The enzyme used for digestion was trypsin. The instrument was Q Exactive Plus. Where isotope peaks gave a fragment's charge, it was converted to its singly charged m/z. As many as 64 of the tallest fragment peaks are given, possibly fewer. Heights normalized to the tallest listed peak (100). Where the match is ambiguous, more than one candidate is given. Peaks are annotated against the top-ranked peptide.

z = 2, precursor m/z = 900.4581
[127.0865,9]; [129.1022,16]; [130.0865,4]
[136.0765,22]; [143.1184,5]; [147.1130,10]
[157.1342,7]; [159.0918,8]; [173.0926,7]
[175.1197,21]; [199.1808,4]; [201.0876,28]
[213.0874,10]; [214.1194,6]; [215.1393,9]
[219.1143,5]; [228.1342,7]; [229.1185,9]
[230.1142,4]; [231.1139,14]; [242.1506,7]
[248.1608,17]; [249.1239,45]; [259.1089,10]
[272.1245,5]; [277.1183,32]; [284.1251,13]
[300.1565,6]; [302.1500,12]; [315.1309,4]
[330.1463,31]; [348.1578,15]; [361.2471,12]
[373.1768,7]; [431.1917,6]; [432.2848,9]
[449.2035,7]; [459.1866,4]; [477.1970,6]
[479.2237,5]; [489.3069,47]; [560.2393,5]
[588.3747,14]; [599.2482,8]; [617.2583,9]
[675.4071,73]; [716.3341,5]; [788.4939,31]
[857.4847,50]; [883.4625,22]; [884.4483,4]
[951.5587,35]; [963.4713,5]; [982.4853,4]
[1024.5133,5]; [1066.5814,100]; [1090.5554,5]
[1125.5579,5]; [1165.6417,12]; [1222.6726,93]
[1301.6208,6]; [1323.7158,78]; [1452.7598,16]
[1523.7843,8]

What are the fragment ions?
129.1022 = y1-H2O | 130.0865 = y1-NH3 | 136.0765 = imm(Y) | 147.1130 = y1 | 173.0926 = AE-CO internal | 201.0876 = AE internal | 215.1393 = LT internal | 219.1143 = FA internal | 228.1342 = VGA internal | 242.1506 = GAL internal | 248.1608 = y2 | 249.1239 = a2 | 259.1089 = b2-H2O | 272.1245 = GVD internal | 277.1183 = b2 | 330.1463 = b3-H2O | 348.1578 = b3 | 361.2471 = y3 | 373.1768 = TGVD internal | 432.2848 = y4 | 449.2035 = a4 | 459.1866 = b4-H2O | 477.1970 = b4 | 489.3069 = y5 | 560.2393 = b5-H2O | 588.3747 = y6 | 617.2583 = b6-H2O | 675.4071 = y7 | 716.3341 = b7-H2O | 788.4939 = y8 | 951.5587 = y9 | 1066.5814 = y10 | 1165.6417 = y11 | 1222.6726 = y12 | 1323.7158 = y13 | 1452.7598 = y14 | 1523.7843 = y15

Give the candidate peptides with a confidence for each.
EFAETGVDYISVGALTK
Match confidence: secure

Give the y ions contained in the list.
y1, y2, y3, y4, y5, y6, y7, y8, y9, y10, y11, y12, y13, y14 and y15.

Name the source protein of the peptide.
Nicotinate-nucleotide pyrophosphorylase [carboxylating] (WP5S18C02_08790, A0A6S5JIB2), residues 269 to 285 (not unique: other genes encoding it, 6).

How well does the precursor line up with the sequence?
Using the theoretical m/z of 900.4567, one obtains an error of +1.5 ppm.